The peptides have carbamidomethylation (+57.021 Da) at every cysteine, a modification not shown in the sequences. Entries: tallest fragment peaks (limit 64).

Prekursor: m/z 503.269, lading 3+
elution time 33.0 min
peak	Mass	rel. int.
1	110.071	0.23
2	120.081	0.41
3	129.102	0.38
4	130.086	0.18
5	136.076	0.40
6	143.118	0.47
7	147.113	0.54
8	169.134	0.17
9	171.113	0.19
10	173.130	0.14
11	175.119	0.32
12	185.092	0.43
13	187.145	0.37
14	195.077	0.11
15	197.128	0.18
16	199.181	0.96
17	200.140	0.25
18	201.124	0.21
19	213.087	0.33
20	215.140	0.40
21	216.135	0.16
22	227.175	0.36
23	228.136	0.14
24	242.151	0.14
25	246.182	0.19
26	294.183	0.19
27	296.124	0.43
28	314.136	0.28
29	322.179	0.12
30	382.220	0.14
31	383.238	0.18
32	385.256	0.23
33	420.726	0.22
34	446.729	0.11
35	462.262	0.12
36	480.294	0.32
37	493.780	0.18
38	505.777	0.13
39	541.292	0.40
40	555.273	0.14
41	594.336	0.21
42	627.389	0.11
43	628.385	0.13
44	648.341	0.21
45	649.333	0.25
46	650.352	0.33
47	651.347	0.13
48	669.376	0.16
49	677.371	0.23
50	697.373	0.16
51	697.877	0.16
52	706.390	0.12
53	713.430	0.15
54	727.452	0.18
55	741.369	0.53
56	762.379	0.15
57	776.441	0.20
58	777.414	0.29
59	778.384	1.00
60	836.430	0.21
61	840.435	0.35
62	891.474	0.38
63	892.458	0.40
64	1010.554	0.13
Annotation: y1 +K = 147.113 | y2 +V = 246.182 | y3 +H = 383.238 | y4 +P = 480.294 | y5 +N = 594.336 | y6 +M[Oxidation] = 741.369 | y7 +V = 840.435 | y7^2+ = 420.726 | y9 +GI = 1010.554 | y9^2+ = 505.777 | y10^2+ +A = 541.292 | b2 +DP = 213.087 | b3 +T = 314.136 | b6 +IAG = 555.273 | y1-18 = 129.102 | y1-17 = 130.086 | y6-64 = 677.371 | y7-64 = 776.441 | b2-18 = 195.077 | b3-18 = 296.124 | b7-18 = 650.352 | a2 = 185.092 | int IAG = 242.151 | H immonium = 110.071
Top candidate: DPTIAGIVM[Oxidation]NPHVK 0.99
Modified residues: oxidation on M9 | Elemental formula: C66H110N18O20S | Calculated monoisotopic mass: 1506.7864 Da | Cleavages seen: 12 of 13 | Precursor neutral mass: 1506.785 Da | Order taken from the database: D1-P2

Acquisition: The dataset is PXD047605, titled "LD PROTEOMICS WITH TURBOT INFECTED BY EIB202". Sampled organism(s): Scophthalmus maximus. Sample conditions: material: liver lipid droplets; time: 48 hours post-injection; treatment: PBS injection (control). Peptides were generated by digestion with trypsin. The measurements used Q Exactive HF as the mass spectrometer and HCD for fragmentation.